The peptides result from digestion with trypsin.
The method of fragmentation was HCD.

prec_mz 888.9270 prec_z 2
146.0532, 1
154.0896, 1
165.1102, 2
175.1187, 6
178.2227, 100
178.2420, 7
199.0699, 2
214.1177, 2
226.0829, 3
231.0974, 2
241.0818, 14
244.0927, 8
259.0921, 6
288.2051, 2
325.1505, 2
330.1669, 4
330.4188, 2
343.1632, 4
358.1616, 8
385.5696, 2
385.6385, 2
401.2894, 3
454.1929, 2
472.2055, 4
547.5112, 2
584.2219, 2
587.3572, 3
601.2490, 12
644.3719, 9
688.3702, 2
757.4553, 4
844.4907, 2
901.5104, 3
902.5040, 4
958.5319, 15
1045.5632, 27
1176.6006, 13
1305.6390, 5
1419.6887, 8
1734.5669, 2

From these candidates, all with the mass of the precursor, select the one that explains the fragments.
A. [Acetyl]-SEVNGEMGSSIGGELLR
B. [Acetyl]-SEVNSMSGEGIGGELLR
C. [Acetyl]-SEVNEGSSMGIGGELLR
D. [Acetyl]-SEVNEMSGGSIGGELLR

D

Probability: 0.99
Annotation:
y11 1045.5632
y10 958.5319
b2-H2O 241.0818
y12 1176.6006
b5 601.2490
y6 644.3719
b3 358.1616
int NE 244.0927
y14 1419.6887
y1 175.1187
b2 259.0921
y13 1305.6390
int EVN 343.1632
y7 757.4553
b4 472.2055
a3 330.1669
y5 587.3572
int NE-H2O 226.0829
y9 901.5104
y3 401.2894
int EVN-H2O 325.1505
y2 288.2051
y8 844.4907
b5-NH3 584.2219
a2 231.0974
int VN 214.1177
b4-H2O 454.1929